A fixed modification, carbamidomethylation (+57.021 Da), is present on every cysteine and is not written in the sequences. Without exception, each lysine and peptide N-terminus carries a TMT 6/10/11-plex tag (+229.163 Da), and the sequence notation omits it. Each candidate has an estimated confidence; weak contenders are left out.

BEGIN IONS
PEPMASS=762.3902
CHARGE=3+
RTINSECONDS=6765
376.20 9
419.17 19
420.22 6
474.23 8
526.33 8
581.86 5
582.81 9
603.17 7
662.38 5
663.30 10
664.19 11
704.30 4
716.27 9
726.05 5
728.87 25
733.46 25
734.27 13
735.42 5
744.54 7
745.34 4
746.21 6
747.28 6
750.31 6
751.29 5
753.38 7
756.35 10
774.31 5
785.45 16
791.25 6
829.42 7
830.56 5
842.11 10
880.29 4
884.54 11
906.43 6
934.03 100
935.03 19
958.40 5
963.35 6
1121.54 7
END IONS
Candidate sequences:
#1 DRVYSNSIYELLENGQR - 0.90
Monoisotopic mass: 2284.1651 Da
Precursor mass error: -7.1 ppm
Bonds covered: 7 of 16
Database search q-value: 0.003
Taxon: Homo sapiens
Residues whose order the peaks leave open: D1-S7, N14-R17
Interpreted peaks: y4 = 474.23; b7++ = 526.33; b8++ = 582.81; y5 = 603.17; b9++ = 664.19; y6 = 716.27; b10++ = 728.87; p-H2O+++ = 756.35; b11++ = 785.45; y7 = 829.42; y7 iso1 = 830.56; b12++ = 842.11; b13++ = 906.43; y8 = 958.40; y9 = 1121.54

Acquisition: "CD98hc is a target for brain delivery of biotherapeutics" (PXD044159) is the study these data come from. Species of origin: Homo sapiens. Digestion was done with trypsin. Instrument = Orbitrap Fusion; fragmentation = CID. Fragments were measured at unit resolution, so match them within 0.5 m/z.